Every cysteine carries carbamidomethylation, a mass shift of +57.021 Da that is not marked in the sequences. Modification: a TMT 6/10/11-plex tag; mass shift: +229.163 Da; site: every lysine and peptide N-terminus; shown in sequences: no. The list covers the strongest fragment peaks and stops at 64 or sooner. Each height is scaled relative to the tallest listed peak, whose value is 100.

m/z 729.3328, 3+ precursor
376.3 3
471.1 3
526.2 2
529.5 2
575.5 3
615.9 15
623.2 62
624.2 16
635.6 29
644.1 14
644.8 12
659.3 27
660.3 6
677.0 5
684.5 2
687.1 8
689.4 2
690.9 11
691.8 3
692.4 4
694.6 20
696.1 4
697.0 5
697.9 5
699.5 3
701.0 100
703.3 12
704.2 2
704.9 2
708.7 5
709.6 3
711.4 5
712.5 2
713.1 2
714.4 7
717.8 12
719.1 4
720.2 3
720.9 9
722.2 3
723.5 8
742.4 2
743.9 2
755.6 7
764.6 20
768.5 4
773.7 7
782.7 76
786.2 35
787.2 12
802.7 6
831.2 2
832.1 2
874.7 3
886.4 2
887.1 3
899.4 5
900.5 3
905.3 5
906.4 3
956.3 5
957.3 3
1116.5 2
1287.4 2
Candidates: {"GESGVPEEDTGLYPSS(+79.97)PR": 0.70, "GESGVPEEDTGLYPS(+79.97)SPR": 0.20}
Protein's organism: Mus musculus
Peak annotations for the first candidate:
m/z 526.2: y4
m/z 623.2: y5
m/z 786.2: y6
m/z 899.4: y7
m/z 956.3: y8
m/z 764.6: y13++
m/z 659.3: b5
m/z 615.9: b10++
m/z 644.1: b11++
m/z 701.0: b12++
m/z 782.7: b13++
m/z 635.6: b11-H2O++
m/z 624.2: y5 M+1
m/z 660.3: b5 M+1
m/z 787.2: y6 M+1
m/z 900.5: y7 M+1

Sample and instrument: Sample species: Mus musculus. The sample was digested using trypsin. Fragmentation = CID. Expect fragment mass errors of up to 0.5 m/z.